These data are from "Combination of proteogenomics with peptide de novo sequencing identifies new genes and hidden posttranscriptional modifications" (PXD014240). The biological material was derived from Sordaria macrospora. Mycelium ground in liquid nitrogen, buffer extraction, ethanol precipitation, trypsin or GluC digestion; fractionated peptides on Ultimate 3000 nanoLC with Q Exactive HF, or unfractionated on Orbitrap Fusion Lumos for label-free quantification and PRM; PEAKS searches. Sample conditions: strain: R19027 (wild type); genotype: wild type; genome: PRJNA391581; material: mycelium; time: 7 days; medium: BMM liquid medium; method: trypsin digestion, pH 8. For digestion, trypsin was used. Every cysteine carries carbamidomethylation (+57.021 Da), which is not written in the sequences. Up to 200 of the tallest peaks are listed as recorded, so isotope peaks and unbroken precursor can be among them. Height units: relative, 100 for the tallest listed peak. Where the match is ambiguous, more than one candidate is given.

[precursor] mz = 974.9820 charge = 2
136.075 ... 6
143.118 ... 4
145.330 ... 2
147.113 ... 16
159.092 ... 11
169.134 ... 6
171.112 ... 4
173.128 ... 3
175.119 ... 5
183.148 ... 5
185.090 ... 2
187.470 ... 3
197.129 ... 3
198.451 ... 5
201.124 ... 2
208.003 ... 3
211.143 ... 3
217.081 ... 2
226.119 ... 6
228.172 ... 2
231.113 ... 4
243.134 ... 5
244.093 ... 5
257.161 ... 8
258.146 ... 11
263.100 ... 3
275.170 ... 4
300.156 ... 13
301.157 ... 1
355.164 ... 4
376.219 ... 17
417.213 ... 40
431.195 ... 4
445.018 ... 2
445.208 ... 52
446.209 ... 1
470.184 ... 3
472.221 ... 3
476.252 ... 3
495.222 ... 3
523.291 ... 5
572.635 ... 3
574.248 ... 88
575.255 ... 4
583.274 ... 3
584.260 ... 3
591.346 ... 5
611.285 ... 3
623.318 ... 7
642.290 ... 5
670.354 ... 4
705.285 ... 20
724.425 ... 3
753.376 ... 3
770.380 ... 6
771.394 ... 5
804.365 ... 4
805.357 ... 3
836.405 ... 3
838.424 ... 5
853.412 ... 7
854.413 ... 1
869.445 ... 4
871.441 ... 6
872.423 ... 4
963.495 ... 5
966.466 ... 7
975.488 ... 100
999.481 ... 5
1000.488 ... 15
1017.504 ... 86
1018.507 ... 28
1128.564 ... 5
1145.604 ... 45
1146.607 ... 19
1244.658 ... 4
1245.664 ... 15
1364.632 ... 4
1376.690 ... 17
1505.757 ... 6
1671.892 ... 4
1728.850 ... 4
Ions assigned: y1 +K 147.113, y2 +Q 275.170, y3 +T 376.219, y4 +F 523.291, y5 +F 670.354, y8 +PSY 1017.504, y9 +K 1145.604, y10 +V 1244.658, b4 445.208, b5 +E 574.248, b6 +M 705.285, b7 +V 804.365, y2-H2O 257.161, y2-NH3 258.146, y8-H2O 999.481, y8-NH3 1000.488, y9-NH3 1128.564, a4 417.213, precursor-NH3++ 966.466, int(GL-CO) 143.118, int(GL) 171.112, int(PS) 185.090, int(VK) 228.172, int(LE) 243.134, int(GLE) 300.156, int(GLEM) 431.195, int(KPSY) 476.252, int(PSYF) 495.222, int(PSYFF) 642.290, imm(Y) 136.075, int(GLE) isotope 301.157, b4 isotope 446.209, b5 isotope 575.255, y8 isotope 1018.507, y9 isotope 1146.607
Call: [Gln->pyro-Glu]-QYGLEMVKPSYFFTQK, firm
Mods: cyclisation to pyroglutamate on the N-terminus; Chemical formula: C93H133N19O25S; Mass error: +2.8 ppm; Matched intensity: 63%; Bonds covered: 10 of 15; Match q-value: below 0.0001; Protein's organism: Sordaria macrospora; Stretches of unproven order: Q1-L4, P9-Y11